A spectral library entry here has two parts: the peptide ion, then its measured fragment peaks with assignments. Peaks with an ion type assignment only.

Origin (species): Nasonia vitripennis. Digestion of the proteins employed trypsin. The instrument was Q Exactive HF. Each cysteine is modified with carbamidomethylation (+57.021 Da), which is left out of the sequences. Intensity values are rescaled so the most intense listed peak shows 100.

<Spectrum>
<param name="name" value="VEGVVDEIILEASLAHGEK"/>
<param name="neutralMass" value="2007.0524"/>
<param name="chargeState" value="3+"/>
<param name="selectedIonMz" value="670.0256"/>
<masses>147.113 201.123 229.118 243.134 286.139 333.177 344.145 358.162 457.232 470.235 541.269 741.390 812.425 941.467 1054.551 1167.634 1280.720</masses>
<heights>18.9 100.0 54.4 12.6 41.0 13.0 15.5 18.3 18.7 26.4 21.4 25.8 52.1 57.3 79.2 56.9 13.0</heights>
<ann>"y1" "a2" "b2" "int(EI)" "b3" "y3" "int(VDE)" "int(DEI)" "int(VDEI)" "y4" "y5" "y7" "y8" "y9" "y10" "y11" "y12"</ann>
</Spectrum>
Conf.: 99%

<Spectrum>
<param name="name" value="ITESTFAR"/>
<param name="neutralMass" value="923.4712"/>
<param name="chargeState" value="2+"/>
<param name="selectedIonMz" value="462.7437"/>
<masses>86.097 102.055 120.081 175.119 187.144 197.129 203.103 215.139 231.097 494.272 581.304 710.346 811.391</masses>
<heights>100.0 4.1 9.2 11.6 29.6 18.7 3.5 14.8 3.7 4.4 20.6 24.6 13.1</heights>
<ann>"immonium L/I" "immonium E" "immonium F" "y1" "a2" "b2-H2O" "int(TE-CO)" "b2" "int(TE)" "y4" "y5" "y6" "y7"</ann>
</Spectrum>
Conf.: 99%

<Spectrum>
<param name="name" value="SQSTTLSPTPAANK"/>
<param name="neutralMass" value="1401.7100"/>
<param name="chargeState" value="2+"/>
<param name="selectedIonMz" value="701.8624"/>
<masses>129.102 147.112 199.071 216.098 252.133 261.155 270.145 285.118 303.131 332.191 386.164 487.214 500.282 680.367 698.382 785.414 898.498 999.545 1100.589 1187.623</masses>
<heights>20.8 8.3 14.0 86.4 8.8 14.1 11.1 11.3 18.7 11.2 12.2 11.9 73.8 8.1 86.4 100.0 39.5 30.3 20.1 55.4</heights>
<ann>"y1-H2O" "y1" "b2-NH3" "b2" "int(TPA-H2O)" "y2" "int(TPA)" "b3-H2O" "b3" "y3" "b4-H2O" "b5-H2O" "y5" "y7-H2O" "y7" "y8" "y9" "y10" "y11" "y12"</ann>
</Spectrum>
Conf.: 99%

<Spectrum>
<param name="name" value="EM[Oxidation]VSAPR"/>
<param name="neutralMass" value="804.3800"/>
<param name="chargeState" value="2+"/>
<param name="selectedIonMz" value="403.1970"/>
<masses>70.066 72.081 84.045 102.055 175.119 213.088 255.146 259.075 272.171 277.087 343.208 430.241 529.308</masses>
<heights>8.0 100.0 6.4 6.4 41.8 5.3 6.6 37.1 12.7 4.1 10.1 45.7 32.2</heights>
<ann>"immonium P" "immonium V" "immonium E-H2O" "a1" "y1" "b2-CH4SO" "y2-NH3" "b2-H2O" "y2" "b2" "y3" "y4" "y5"</ann>
</Spectrum>
Conf.: 99%

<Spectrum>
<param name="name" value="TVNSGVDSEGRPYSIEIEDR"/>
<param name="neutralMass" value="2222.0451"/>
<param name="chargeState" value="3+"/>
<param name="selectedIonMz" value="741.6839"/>
<masses>173.128 174.087 175.119 201.123 202.082 290.144 315.165 330.167 532.264 667.835 732.360 775.874 833.388 882.918 911.433 954.950 1002.962 1003.461 1011.970 1121.541</masses>
<heights>95.1 4.6 14.7 32.1 8.0 9.0 8.4 5.9 6.0 10.8 5.8 21.1 33.0 11.4 31.0 37.3 7.3 21.5 100.0 7.8</heights>
<ann>"a2" "int(NS-CO)" "y1" "b2" "int(NS)" "y2" "b3" "int(SIE)" "y4" "y11²⁺" "y12²⁺" "y13²⁺" "y14²⁺" "y15²⁺" "y16²⁺" "y17²⁺" "y18-H2O²⁺" "y18-NH3²⁺" "y18²⁺" "y9"</ann>
</Spectrum>
Conf.: 90%

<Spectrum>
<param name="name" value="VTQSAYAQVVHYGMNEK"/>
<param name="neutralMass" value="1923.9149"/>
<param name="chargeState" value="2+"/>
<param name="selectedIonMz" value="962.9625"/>
<masses>136.075 147.113 173.127 183.112 216.097 230.113 311.170 398.200 416.215 487.250 578.259 704.322 741.321 798.869 854.390 878.381 913.429 953.950 954.459 977.451 1076.513 1187.546 1204.574 1275.614 1438.675 1509.717 1596.737</masses>
<heights>15.9 18.8 15.4 21.8 17.3 25.0 34.7 17.0 16.6 19.3 48.6 15.4 60.7 15.4 30.9 100.0 25.2 17.1 23.2 79.8 50.4 28.6 46.9 91.6 94.8 38.9 48.7</heights>
<ann>"immonium Y" "y1" "a2" "b2-H2O" "int(QS)" "int(TQ)" "b3-H2O" "b4-H2O" "b4" "b5" "y5" "b7-NH3" "y6" "y14²⁺" "y15-NH3²⁺" "y7" "y16²⁺" "p-H2O²⁺" "p-H2O²⁺ iso1" "y8" "y9" "y10-NH3" "y10" "y11" "y12" "y13" "y14"</ann>
</Spectrum>
Conf.: 99%